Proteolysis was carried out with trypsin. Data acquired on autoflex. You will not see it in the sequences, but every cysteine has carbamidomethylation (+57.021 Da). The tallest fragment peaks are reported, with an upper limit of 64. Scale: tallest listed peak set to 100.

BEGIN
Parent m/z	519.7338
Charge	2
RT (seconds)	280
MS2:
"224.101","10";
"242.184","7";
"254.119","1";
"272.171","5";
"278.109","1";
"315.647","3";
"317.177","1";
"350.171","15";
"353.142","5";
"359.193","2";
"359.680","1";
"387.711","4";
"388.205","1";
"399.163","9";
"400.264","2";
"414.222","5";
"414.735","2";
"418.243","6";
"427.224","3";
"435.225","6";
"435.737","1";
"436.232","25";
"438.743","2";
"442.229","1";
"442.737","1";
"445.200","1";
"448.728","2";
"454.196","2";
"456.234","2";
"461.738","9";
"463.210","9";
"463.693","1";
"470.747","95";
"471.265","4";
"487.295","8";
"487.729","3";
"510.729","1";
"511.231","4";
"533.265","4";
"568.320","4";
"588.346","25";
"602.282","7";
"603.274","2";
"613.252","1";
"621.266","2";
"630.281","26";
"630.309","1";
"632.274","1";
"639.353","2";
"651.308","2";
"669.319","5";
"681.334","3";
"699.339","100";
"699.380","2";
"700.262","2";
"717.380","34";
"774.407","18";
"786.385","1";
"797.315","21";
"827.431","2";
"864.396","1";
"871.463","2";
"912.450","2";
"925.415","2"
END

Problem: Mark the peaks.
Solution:
- p-H3PO4^2, 470.75
- y6, 717.38
- y8^2, 436.23
- y5, 588.35
- y7, 774.41
- b3-H3PO4, 224.10
- y4, 487.30
- b7-H3PO4, 669.32
- b4-H3PO4, 353.14
- y2, 272.17
- y7^2, 387.71
- y8-H2O^2, 427.22
- y6-H2O, 699.38
- y6^2, 359.19
- b5-H3PO4, 454.20
- y3, 400.26
- y8, 871.46
- p-H2O^2, 510.73

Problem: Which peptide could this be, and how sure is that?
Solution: S[+79.9663]PGETSKPR
Certainty: confident
Runners-up: none in contention